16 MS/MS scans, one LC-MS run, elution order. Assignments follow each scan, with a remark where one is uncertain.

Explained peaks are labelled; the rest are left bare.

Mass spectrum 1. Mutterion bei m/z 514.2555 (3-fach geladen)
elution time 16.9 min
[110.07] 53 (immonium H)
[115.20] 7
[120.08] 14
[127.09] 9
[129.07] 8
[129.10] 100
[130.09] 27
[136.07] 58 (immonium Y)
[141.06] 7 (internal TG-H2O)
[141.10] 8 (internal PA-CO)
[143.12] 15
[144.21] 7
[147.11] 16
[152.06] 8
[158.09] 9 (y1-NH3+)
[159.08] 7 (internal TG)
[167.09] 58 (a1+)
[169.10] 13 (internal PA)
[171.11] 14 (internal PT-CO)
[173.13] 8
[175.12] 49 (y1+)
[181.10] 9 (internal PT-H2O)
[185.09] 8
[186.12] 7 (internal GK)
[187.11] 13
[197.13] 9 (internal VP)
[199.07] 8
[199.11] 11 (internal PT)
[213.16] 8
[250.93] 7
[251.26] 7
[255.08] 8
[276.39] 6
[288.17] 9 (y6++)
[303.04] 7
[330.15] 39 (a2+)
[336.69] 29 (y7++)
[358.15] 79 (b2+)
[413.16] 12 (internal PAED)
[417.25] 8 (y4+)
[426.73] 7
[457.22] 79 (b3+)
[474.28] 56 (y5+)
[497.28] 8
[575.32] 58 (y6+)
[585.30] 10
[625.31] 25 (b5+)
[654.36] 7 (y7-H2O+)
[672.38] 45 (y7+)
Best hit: [+57.0215]-HYVPAEDPTGGGKR (50%); or H[+57.0215]YVPAEDPTGGGKR (25%)

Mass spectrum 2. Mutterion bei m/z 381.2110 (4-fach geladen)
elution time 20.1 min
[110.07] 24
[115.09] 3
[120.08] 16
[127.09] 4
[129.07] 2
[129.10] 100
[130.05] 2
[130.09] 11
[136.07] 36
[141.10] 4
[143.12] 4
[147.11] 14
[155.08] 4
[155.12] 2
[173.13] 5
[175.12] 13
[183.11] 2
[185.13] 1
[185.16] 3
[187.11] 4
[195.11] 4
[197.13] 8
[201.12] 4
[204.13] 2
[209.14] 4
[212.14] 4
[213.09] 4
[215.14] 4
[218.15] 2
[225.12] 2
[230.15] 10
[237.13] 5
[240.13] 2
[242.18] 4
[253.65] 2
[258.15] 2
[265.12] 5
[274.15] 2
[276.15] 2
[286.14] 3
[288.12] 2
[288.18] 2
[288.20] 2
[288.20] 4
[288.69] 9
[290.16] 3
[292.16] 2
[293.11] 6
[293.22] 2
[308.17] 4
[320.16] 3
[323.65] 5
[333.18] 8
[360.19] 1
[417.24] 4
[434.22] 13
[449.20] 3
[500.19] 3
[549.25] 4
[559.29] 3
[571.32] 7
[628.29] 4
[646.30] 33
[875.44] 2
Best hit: none found

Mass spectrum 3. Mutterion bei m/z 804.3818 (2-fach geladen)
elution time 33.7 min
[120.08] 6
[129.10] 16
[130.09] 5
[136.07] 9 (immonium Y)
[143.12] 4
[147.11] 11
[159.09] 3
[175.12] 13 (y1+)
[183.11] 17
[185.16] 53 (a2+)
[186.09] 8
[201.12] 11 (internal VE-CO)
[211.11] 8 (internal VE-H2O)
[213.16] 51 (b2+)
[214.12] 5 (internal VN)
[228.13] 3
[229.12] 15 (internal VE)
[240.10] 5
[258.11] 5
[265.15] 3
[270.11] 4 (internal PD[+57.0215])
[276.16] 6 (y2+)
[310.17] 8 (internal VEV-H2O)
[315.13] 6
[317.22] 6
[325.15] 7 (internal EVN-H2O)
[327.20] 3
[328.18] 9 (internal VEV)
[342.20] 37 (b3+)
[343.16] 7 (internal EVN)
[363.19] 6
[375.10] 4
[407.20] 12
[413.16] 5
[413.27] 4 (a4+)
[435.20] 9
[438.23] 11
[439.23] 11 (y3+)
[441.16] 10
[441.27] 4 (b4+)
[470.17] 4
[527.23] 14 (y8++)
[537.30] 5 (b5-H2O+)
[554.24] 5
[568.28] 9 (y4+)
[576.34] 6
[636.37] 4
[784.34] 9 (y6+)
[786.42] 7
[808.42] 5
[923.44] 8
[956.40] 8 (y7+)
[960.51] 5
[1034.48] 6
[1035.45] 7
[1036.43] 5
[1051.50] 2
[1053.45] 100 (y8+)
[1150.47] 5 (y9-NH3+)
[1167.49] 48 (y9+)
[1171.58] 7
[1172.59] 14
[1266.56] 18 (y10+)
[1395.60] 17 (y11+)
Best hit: LVEVNPD[+57.0215]SEEYTR (70%)

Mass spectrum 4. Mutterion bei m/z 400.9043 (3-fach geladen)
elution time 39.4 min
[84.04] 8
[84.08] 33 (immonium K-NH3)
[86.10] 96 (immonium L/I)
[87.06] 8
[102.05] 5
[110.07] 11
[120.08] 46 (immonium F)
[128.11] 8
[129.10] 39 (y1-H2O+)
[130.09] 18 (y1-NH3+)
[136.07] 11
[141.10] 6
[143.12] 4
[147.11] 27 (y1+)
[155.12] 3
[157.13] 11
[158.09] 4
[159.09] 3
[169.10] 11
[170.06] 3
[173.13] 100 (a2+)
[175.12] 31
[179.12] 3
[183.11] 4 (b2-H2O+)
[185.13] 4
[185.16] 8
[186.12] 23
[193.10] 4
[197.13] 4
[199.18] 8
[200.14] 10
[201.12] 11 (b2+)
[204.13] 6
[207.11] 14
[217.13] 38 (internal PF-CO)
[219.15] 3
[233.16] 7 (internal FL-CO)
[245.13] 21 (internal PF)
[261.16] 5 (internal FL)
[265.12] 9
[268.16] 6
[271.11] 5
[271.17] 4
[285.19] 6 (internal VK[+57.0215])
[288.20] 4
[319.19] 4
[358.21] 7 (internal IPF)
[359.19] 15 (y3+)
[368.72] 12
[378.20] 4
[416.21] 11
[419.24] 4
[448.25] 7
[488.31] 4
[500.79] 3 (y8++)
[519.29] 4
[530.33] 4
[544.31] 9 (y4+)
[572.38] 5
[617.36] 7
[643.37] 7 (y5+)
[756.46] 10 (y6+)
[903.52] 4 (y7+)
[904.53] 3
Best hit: SIPFLVK[+57.0215]PDK (35%); or SIPFLVKPD[+57.0215]K (35%)

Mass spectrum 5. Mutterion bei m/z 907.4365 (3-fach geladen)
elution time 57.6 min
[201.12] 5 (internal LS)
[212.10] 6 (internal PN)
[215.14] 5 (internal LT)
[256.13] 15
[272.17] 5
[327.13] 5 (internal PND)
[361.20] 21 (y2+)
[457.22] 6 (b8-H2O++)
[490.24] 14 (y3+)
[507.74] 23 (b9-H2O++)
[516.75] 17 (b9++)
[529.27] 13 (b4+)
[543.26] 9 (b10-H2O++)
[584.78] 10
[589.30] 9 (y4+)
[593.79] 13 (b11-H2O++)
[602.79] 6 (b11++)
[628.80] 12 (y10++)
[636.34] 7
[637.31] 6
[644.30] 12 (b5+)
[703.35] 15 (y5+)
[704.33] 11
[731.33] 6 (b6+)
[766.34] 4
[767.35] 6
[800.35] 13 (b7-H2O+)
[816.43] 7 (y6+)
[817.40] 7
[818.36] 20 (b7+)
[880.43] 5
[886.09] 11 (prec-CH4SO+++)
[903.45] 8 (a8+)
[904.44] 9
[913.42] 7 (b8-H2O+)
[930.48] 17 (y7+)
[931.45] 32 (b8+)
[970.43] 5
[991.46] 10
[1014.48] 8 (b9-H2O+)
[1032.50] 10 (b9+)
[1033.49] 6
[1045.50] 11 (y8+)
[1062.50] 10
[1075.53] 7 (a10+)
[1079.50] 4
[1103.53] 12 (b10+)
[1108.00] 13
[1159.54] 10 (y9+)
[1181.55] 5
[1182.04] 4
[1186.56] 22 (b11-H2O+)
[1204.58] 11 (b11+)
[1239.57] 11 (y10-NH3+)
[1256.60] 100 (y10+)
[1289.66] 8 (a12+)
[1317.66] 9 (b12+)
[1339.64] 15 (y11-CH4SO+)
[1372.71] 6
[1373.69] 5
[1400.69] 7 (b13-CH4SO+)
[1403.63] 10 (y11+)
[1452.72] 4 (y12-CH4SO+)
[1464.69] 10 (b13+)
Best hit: [+57.0215]-RLSDDSSLTATLM[+15.9949]PNDNLNVEWR (40%); or RLSD[+57.0215]DSSLTATLM[+15.9949]PNDNLNVEWR (25%)

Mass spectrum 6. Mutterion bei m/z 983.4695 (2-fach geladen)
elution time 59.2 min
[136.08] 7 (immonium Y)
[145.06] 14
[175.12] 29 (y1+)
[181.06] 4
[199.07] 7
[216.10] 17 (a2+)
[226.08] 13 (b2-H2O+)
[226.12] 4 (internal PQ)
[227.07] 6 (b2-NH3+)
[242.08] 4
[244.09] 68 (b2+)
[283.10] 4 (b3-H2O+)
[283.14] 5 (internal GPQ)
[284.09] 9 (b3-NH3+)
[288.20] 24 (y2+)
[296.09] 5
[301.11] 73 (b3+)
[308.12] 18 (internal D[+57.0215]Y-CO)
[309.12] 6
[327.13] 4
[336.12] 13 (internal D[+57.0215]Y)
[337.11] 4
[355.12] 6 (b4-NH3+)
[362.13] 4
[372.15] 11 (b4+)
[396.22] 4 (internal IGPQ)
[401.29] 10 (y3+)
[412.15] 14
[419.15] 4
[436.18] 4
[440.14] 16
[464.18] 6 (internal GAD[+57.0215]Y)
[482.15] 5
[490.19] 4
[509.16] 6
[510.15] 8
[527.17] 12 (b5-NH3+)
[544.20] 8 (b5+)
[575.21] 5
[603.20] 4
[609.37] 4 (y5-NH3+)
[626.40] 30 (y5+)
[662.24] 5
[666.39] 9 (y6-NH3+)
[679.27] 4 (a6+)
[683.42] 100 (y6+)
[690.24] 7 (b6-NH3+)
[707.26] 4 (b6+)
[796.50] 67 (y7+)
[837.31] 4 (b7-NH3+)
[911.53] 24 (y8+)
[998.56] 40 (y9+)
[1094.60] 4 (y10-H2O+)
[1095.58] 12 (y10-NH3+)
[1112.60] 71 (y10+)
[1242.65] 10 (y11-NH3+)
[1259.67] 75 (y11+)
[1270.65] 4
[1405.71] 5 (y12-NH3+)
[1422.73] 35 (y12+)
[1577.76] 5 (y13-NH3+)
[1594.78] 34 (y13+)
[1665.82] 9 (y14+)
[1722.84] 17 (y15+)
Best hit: NEGAD[+57.0215]YFNSDIGPQILR (90%)
Backbone bonds with an ion: 14 of 16 | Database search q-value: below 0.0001 | Protein: Ribulose bisphosphate carboxylase large chain (rbcL, Q9TK52) | Protein positions: 435-451 | Residues the ladder does not order: N1-E2, P13-Q14

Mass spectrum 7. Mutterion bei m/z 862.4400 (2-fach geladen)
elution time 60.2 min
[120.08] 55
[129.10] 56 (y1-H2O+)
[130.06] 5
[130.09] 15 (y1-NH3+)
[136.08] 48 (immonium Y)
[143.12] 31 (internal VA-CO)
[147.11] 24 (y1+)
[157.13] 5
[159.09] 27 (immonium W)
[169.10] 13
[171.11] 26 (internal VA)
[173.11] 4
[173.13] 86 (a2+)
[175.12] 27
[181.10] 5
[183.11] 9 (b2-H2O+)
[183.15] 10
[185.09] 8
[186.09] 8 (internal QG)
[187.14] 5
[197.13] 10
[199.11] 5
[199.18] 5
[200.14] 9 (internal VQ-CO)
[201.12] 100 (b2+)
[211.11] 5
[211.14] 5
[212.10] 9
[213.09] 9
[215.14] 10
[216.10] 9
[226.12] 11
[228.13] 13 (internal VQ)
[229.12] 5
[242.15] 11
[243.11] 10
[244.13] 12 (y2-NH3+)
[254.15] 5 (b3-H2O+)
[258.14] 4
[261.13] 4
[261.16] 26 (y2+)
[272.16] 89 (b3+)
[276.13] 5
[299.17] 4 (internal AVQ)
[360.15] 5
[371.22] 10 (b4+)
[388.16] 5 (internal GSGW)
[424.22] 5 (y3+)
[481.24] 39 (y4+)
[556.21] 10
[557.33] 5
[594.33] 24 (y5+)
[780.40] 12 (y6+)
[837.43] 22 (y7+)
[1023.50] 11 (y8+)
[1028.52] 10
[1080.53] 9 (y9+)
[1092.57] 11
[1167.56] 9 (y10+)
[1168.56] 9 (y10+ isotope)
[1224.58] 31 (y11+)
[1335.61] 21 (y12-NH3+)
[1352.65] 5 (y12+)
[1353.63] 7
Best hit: TVAVQGSGWGWLGYNK with an M+1 precursor (90%)
Backbone bonds with an ion: 14 of 15 | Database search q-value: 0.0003 | Protein: Superoxide dismutase (mnsod, D7F7Y5) | Protein positions: 133-148 | Residues the ladder does not order: T1-V2

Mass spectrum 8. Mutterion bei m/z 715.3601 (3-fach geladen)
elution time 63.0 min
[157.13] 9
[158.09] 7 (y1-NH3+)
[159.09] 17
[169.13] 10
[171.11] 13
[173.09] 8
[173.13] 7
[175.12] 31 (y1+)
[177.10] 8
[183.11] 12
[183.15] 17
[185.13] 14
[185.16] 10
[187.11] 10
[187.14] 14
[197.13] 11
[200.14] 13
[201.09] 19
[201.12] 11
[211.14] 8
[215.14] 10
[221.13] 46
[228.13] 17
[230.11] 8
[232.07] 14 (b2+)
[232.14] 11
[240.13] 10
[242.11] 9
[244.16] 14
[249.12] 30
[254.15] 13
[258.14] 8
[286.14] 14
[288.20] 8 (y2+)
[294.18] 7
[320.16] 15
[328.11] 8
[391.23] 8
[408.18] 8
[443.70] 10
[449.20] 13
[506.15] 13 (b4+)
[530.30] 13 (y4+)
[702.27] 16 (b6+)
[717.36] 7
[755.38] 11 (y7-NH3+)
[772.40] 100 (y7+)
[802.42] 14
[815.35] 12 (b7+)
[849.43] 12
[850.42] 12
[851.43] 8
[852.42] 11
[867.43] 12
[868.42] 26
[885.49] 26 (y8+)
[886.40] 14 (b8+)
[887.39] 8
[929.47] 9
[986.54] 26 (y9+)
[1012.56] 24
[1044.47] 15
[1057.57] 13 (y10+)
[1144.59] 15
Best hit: AC[+57.0215]NC[+57.0215]PVLALSATIGNANQLR with an M+1 precursor (90%)
Backbone bonds with an ion: 12 of 19 | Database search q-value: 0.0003 | Protein: Helicase ATP-binding domain-containing protein (PTTT1_LOCUS40659, A0A8J9X5G1) | Protein positions: 428-447 | Residues the ladder does not order: A1-C2, N3-C4, P5-V6, L9-S10, G14-A16, N17-Q18

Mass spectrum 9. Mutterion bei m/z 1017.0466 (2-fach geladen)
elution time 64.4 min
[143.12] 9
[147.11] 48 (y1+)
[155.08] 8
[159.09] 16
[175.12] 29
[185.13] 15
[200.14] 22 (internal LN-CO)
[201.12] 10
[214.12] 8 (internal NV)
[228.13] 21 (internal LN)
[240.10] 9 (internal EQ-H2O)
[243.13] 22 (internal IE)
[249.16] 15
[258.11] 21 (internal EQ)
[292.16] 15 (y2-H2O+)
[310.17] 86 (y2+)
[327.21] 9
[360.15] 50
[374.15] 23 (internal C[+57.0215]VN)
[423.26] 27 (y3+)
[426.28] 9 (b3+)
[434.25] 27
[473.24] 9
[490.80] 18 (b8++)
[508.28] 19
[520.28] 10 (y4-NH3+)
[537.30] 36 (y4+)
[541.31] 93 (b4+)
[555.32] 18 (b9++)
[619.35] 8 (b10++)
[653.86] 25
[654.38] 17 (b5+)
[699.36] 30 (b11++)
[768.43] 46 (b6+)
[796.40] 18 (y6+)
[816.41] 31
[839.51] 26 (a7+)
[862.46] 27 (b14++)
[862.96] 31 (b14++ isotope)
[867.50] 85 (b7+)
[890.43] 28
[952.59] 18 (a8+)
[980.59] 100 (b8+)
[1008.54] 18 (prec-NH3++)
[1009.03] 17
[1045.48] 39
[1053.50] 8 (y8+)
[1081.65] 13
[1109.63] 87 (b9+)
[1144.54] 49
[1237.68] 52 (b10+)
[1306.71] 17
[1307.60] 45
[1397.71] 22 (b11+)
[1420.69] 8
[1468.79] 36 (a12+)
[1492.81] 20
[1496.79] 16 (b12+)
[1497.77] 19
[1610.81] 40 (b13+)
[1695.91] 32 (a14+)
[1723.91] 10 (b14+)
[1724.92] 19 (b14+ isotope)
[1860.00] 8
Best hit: [+57.0215]-RLVDLNVIEQC[+57.0215]VNLYK (45%); or RLVD[+57.0215]LNVIEQC[+57.0215]VNLYK (10%)

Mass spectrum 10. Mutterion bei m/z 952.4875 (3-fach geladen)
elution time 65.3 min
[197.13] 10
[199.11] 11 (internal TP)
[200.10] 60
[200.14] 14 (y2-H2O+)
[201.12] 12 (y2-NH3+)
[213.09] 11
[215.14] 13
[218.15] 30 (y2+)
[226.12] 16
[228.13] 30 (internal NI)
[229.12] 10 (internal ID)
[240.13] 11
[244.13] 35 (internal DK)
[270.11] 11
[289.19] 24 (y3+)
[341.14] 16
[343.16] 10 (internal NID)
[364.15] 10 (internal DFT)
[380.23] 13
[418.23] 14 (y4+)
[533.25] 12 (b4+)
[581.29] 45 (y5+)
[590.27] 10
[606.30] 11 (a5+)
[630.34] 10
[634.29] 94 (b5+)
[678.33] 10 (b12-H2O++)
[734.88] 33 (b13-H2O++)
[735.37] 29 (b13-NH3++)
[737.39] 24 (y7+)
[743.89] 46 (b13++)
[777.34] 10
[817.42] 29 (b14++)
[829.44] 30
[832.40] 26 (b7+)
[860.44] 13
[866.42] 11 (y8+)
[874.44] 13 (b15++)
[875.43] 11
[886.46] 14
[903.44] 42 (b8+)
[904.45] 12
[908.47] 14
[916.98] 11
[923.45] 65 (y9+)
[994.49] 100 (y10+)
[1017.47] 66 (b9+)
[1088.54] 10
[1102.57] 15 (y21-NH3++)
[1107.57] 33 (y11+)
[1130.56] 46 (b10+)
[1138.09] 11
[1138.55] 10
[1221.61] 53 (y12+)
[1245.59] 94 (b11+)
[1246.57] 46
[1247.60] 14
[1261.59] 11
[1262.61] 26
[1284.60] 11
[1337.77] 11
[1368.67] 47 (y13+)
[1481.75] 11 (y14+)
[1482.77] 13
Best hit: NRDFTPTANIDKLFNIAGEGVYEAAK with an M+1 precursor (99%)
Backbone bonds with an ion: 19 of 25 | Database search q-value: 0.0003 | Protein: Large ribosomal subunit protein uL15/eL18 domain-containing protein (PTTT1_LOCUS5168, A0A8J9WZ82) | Protein positions: 66-91 | Residues the ladder does not order: N1-F4, P6-T7, G20-V21, A25-K26

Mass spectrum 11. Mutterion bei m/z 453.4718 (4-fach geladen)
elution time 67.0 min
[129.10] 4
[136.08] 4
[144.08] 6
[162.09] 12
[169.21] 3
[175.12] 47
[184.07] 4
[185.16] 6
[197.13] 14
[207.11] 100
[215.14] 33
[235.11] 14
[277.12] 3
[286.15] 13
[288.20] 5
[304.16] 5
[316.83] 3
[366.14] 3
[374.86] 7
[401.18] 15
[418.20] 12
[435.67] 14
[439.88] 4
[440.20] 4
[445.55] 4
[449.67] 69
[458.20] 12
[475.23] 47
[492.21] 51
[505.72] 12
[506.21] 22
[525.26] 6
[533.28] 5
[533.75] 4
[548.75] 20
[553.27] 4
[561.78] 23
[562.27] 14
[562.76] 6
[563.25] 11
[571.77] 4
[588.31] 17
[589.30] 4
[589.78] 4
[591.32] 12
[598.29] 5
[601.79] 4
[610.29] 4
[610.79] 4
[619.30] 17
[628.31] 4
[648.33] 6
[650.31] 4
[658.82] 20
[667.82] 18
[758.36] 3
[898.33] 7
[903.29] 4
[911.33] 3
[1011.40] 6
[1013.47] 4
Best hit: none found

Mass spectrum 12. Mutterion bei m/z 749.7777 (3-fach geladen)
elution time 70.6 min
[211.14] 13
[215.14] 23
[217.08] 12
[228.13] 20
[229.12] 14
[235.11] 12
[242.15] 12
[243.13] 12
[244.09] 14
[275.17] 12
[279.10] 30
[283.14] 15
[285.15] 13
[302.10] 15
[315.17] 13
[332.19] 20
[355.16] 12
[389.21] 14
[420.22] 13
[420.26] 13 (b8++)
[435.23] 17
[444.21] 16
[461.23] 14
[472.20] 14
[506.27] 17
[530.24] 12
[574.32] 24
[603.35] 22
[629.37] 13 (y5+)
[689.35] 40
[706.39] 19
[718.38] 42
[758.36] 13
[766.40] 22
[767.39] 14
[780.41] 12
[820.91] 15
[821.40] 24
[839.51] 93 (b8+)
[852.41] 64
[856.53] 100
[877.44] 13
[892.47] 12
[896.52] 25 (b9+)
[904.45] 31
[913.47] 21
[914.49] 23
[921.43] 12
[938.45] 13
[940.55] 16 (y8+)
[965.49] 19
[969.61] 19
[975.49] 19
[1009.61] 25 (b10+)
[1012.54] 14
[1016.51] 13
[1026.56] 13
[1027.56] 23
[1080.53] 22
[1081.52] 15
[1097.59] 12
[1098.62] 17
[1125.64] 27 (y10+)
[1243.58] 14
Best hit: AKIAENVLGLIGQTPLVQLNR (75%)

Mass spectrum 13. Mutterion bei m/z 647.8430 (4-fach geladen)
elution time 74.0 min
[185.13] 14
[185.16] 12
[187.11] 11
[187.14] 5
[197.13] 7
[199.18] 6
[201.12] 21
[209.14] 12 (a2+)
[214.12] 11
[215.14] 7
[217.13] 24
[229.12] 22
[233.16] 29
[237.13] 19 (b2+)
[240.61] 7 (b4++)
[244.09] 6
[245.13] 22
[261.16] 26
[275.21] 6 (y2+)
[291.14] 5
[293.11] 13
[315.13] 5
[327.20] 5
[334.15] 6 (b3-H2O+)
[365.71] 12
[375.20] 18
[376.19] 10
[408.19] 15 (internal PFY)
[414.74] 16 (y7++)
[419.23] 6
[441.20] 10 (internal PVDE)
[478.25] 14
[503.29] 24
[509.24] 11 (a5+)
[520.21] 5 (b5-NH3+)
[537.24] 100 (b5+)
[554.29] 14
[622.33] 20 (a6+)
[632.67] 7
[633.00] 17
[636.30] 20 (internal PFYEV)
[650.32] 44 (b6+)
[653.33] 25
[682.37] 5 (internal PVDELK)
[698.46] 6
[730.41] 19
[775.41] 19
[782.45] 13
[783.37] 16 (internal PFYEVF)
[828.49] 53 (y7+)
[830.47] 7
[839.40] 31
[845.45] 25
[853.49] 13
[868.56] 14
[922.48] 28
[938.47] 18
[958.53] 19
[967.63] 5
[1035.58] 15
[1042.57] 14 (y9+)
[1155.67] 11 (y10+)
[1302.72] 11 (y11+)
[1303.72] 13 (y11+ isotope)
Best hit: HVDQGIPFYEVFLDVPVDELKK with an M+1 precursor (90%)
Backbone bonds with an ion: 9 of 21 | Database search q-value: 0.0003 | Protein: Uncharacterized protein (PHATRDRAFT_19901, B7FXQ3) | Protein positions: 91-112 | Residues the ladder does not order: H1-V2, D3-Q4, P7-V11, D14-V15, P16-L20

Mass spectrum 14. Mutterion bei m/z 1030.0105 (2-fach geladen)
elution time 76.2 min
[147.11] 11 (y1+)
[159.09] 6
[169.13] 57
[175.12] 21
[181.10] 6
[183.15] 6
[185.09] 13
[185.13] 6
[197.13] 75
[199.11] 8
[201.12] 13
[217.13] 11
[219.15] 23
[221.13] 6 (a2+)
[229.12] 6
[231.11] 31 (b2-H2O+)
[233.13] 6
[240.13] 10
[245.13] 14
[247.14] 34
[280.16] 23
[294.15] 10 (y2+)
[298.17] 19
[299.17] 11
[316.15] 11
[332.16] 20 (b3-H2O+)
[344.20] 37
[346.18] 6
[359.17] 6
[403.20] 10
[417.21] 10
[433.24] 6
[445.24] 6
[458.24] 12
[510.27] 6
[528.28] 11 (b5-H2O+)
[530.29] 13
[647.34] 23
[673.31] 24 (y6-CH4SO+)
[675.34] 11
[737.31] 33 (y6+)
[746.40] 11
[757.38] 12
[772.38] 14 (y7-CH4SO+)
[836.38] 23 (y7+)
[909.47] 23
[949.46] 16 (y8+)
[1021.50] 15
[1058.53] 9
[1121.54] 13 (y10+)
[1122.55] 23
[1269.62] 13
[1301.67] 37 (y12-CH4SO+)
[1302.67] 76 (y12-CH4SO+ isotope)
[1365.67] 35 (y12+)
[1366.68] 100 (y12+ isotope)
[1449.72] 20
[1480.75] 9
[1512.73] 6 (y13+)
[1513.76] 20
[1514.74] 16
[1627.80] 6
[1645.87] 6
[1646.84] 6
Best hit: FTTPVFPFTAIVGQEEM[+15.9949]K with an M+1 precursor (90%)
Backbone bonds with an ion: 8 of 17 | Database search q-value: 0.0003 | Protein: Mg-protoporphyrin IX chelatase (chlI, A0A6B9XTZ5) | Protein positions: 9-26 | Residues the ladder does not order: F1-V5, P7-F8, T9-A10, G13-E16

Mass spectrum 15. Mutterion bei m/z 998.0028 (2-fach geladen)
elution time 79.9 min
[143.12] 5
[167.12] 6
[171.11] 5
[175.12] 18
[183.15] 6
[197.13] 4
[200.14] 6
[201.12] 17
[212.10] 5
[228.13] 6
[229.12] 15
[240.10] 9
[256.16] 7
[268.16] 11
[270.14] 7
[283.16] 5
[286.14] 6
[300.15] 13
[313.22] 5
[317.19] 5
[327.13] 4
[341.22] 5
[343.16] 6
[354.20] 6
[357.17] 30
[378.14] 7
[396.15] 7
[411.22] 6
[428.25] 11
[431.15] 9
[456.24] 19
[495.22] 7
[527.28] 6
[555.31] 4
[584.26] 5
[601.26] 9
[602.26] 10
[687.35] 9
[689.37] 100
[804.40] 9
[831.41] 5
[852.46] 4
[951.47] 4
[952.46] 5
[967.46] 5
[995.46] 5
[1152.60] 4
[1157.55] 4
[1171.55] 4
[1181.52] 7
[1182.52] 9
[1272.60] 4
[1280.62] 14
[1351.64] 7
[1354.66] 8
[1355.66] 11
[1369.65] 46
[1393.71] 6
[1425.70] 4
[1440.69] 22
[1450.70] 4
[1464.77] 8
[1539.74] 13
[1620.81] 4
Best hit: none found

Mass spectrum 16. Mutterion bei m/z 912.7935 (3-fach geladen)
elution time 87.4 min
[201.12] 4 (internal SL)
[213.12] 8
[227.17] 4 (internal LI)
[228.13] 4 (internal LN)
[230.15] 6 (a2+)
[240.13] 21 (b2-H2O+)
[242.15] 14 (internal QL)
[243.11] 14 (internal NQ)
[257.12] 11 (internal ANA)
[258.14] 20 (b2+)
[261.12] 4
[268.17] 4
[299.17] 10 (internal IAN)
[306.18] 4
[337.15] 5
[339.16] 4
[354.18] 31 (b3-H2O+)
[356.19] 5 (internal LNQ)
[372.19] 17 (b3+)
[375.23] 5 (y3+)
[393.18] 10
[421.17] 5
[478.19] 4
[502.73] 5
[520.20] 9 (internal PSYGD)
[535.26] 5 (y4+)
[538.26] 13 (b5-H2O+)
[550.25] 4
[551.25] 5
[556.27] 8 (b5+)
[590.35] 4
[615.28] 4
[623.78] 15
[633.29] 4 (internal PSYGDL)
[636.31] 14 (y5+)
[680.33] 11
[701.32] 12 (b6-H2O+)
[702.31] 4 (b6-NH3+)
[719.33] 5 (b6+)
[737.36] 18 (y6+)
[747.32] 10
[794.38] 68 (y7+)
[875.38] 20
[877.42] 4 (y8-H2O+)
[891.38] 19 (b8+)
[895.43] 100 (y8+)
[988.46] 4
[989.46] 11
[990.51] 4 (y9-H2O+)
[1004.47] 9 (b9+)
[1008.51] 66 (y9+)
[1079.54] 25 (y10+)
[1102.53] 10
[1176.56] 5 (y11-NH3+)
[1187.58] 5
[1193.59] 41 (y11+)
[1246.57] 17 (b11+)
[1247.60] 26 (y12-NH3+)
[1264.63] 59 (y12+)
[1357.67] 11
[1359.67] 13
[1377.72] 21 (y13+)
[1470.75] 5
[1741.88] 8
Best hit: [+57.0215]-LSNPSYGDLNQLIANAITGTTC[+57.0215]SLR (70%)

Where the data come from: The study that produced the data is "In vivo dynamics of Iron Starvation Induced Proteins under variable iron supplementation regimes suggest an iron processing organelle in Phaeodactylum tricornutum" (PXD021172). Species sampled: Phaeodactylum tricornutum. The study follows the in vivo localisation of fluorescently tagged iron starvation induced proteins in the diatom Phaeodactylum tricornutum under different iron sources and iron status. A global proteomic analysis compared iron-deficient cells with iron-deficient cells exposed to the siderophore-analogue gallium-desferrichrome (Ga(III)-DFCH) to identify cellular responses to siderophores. Conditions of this sample: material: cells. Cleavage enzyme: trypsin. Run on Q Exactive Plus.